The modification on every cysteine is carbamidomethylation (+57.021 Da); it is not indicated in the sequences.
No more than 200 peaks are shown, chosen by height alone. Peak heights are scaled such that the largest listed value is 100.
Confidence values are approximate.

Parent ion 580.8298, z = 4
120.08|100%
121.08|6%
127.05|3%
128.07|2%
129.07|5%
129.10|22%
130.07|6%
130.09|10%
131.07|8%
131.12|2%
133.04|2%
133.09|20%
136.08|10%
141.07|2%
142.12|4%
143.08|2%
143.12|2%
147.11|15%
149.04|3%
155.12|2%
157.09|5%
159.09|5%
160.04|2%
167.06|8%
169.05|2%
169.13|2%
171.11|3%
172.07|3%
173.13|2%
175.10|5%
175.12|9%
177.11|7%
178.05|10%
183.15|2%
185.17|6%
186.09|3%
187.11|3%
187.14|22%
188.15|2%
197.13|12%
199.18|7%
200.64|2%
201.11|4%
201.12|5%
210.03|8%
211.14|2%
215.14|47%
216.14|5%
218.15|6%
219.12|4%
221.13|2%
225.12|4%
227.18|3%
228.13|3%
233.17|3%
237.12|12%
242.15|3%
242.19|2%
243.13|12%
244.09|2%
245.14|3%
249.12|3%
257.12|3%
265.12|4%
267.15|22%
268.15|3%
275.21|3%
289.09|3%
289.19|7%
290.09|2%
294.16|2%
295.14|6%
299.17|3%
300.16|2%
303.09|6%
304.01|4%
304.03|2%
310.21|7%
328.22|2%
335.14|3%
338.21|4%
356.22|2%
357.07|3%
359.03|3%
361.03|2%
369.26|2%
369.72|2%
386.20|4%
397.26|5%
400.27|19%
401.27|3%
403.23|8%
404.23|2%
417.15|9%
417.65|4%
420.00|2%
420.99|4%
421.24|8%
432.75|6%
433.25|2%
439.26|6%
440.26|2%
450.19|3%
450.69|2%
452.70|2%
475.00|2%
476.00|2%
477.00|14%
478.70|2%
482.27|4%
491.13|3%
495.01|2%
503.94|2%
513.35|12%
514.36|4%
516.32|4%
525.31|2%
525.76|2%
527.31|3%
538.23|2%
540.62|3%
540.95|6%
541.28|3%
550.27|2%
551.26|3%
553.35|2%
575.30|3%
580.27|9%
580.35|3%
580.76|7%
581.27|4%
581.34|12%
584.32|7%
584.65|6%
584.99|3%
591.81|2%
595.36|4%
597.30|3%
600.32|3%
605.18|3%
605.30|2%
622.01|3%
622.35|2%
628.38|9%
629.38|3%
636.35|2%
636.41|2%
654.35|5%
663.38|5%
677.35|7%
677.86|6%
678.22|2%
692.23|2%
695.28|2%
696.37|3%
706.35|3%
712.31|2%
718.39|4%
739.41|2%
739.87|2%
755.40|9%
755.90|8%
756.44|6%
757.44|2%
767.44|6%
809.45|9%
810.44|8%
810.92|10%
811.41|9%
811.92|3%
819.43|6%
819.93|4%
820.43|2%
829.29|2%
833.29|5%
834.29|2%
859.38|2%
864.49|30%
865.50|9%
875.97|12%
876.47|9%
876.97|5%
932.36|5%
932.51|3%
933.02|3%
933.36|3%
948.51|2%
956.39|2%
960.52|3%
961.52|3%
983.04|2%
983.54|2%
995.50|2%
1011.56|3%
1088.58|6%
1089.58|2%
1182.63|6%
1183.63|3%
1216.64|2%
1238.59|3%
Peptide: EILTLLQGVHQGAGFQDIPKR, fairly confident
Modifications: none
Formula: C104H170N30O30
Monoisotopic mass: 2319.2699 Da
Precursor error: +8.7 ppm
Explained intensity: 36%
Backbone bonds with an ion: 15 of 20
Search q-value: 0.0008
Measured neutral mass: 2319.290 Da
Order not shown by the fragments: E1-I2, G8-V9, G12-A13, G14-F15, P19-K20
Explained peaks:
  175.12 y1 +R
  400.27 y3 +PK
  200.64 y3^2
  513.35 y4 +I
  628.38 y5 +D
  756.44 y6 +Q
  960.52 y8 +GF
  1088.58 y10 +GA
  1216.64 y11 +Q
  677.35 y12^2 +H
  755.40 y14^2 +GV
  503.94 y14^3
  819.43 y15^2 +Q
  875.97 y16^2 +L
  584.32 y16^3
  932.51 y17^2 +L
  622.01 y17^3
  983.04 y18^2 +T
  243.13 b2 +EI
  356.22 b3 +L
  739.41 y6-NH3
  369.72 y6-H2O^2
  600.32 y11-NH3^2
  810.92 y15-NH3^2
  225.12 b2-H2O
  338.21 b3-H2O
  439.26 b4-H2O
  215.14 a2
  328.22 a3
  186.09 internal-GAG
  257.12 internal-QGA
  294.16 internal-GVH
  299.17 internal-LQG
  120.08 immonium F
  121.08 immonium F+i
  216.14 a2+i
  401.27 y3+i
  440.26 b4-H2O+i
  514.36 y4+i
  584.65 y16^3+i
  584.99 y16^3+2i
  622.35 y17^3+i
  629.38 y5+i
  677.86 y12^2+i
  755.90 y14^2+i
  819.93 y15^2+i
  820.43 y15^2+2i
  876.47 y16^2+i
  876.97 y16^2+2i
  933.02 y17^2+i
  961.52 y8+i
  983.54 y18^2+i
  1089.58 y10+i
Probably co-isolated: FFTYGNFPLEQHLK (3+), giving y1 147.11, b2 295.14, y3 397.26, y4 525.31, y5 654.35, y6 767.44, y7 864.49, y8 1011.56, y10 1182.63

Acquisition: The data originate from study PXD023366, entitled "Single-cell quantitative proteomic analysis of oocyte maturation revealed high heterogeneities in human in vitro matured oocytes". Sample species: Homo sapiens. Sample conditions: material: oocyte (single cell); time: germinal vesicle stage; treatment: none (immature). Proteins were cut into peptides with trypsin. Instrument used: Q Exactive HF. Fragmentation used: HCD.